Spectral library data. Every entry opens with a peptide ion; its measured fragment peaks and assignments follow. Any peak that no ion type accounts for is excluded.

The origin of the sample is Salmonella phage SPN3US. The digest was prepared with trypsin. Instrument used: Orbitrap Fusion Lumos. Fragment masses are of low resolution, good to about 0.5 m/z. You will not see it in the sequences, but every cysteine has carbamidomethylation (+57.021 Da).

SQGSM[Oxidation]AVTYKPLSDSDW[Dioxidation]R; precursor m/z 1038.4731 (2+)
[175.09,19] y(1)
[199.15,7] b(2)-NH3
[216.07,20] b(2)
[256.10,8] b(3)-NH3
[273.18,12] b(3)
[342.16,13] b(4)-H2O
[376.18,26] y(2)-NH3
[393.16,64] y(2)
[394.07,24] y(2) 13C
[479.22,7] a(5)
[508.21,8] y(3)
[560.11,13] b(6)-H2O
[568.24,7] y(9)²⁺
[578.20,14] b(6)
[595.24,49] y(4)
[596.18,25] y(4) 13C
[710.25,7] y(5)
[990.38,8] y(8)-NH3
[1007.30,100] y(8)
[1008.32,66] y(8) 13C
[1135.44,19] y(9)
[1399.53,9] y(11)
Certainty: 90%

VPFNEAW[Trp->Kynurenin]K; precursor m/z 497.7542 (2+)
[120.07,10] immonium F
[129.18,15] y(1)-H2O
[147.07,16] y(1)
[169.12,12] a(2)
[197.19,9] b(2)
[320.27,4] y(2)-NH3
[337.24,5] y(2)
[408.17,7] y(3)
[448.28,100] y(7)²⁺
[537.21,5] y(4)
[559.26,10] a(5)
[587.44,4] b(5)
[651.39,28] y(5)
[652.43,4] y(5) 13C
[780.41,4] y(6)-H2O
[798.37,43] y(6)
[799.31,4] y(6) 13C
[895.46,27] y(7)
Certainty: 90%